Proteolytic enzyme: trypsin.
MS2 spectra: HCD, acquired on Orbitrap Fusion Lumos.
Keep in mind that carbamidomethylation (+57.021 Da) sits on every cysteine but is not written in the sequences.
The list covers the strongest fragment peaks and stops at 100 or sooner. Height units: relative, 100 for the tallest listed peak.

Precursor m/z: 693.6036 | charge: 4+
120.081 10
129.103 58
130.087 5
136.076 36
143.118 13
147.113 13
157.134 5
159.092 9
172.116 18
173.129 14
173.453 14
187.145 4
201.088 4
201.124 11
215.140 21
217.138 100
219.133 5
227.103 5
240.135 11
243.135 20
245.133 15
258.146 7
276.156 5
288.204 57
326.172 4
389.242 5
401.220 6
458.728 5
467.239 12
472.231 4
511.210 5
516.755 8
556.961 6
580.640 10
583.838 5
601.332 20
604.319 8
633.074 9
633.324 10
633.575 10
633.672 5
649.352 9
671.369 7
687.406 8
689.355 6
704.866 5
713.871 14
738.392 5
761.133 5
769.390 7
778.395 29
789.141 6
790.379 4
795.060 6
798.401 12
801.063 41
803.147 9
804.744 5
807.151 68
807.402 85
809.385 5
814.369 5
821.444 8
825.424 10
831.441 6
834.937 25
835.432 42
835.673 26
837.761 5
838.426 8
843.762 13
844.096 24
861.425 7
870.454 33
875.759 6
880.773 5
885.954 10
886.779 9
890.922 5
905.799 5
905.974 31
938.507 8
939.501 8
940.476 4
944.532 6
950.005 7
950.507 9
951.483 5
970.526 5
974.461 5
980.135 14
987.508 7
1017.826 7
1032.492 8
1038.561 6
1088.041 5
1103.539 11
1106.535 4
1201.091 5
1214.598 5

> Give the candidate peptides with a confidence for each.
IEKPENSYAALEEMKDHVQGLLEK (0.99)

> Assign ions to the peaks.
129.10 y1-H2O
835.43 y14²⁺ iso1
801.06 y21³⁺
136.08 imm. Y
870.45 y15²⁺
905.97 y16²⁺
778.40 y13²⁺
834.94 y14²⁺
844.10 y22³⁺ iso1
215.14 a2
243.14 b2
713.87 y12²⁺
843.76 y22³⁺
147.11 y1
798.40 b7
1103.54 b10
580.64 y15³⁺
633.58 y22⁴⁺ iso2
633.32 y22⁴⁺ iso1
633.07 y22⁴⁺
649.35 y11²⁺
886.78 y23³⁺
604.32 y16³⁺
687.41 y6
516.76 b9²⁺
769.39 y13-H2O²⁺
258.15 y2-H2O
987.51 y17²⁺
1038.56 y9
556.96 y14³⁺
689.36 p-NH3⁴⁺
795.06 b21³⁺
704.87 y12-H2O²⁺
1088.04 y19²⁺
130.09 y1-NH3
1201.09 y21²⁺
389.24 y3
276.16 y2
472.23 b8-H2O²⁺